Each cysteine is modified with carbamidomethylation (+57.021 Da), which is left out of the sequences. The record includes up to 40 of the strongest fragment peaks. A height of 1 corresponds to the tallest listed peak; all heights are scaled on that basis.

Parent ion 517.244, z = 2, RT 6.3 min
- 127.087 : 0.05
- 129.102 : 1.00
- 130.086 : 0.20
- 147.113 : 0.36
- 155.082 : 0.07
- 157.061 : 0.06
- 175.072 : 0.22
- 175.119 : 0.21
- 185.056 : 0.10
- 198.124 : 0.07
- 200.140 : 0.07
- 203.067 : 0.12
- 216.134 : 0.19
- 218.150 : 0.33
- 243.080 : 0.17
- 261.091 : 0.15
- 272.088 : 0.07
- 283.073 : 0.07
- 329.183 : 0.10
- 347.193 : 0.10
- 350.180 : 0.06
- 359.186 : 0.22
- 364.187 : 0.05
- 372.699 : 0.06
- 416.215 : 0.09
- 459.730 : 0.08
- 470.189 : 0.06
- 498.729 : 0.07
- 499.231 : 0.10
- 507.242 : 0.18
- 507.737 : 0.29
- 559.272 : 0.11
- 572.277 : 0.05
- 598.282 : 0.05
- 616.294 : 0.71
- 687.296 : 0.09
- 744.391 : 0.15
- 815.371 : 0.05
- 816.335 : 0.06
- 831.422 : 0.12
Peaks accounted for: y1 (147.113), y2 (218.150), y3 (347.193), y5 (559.272), y6 (616.294), y7 (744.391), y7 2+ (372.699), y8 (831.422), y8 2+ (416.215), y9 2+ (459.730), b2 (203.067), b7 (687.296), b8 (816.335), y1-H2O (129.102), y1-NH3 (130.086), y2-H2O (200.140), y3-H2O (329.183), y6-H2O (598.282), y7-NH3 2+ (364.187), b2-H2O (185.056), b3-H2O (272.088), a2 (175.072), internal GP-CO (127.087), internal GP (155.082), internal SK-H2O (198.124), internal SK (216.134)
Suggested sequence: DSSKGPDEAK
ID confidence: very high, 99%
Modifications: none
Intensity explained: 73%
Cleavages seen: 8 of 9
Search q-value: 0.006
Taxon: Homo sapiens

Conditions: Sample source (organism): Homo sapiens. Experimental condition: strain: LNCaP; material: nuclear lysate. Digestion: trypsin. Instrument and fragmentation method: Orbitrap Exploris 480, HCD.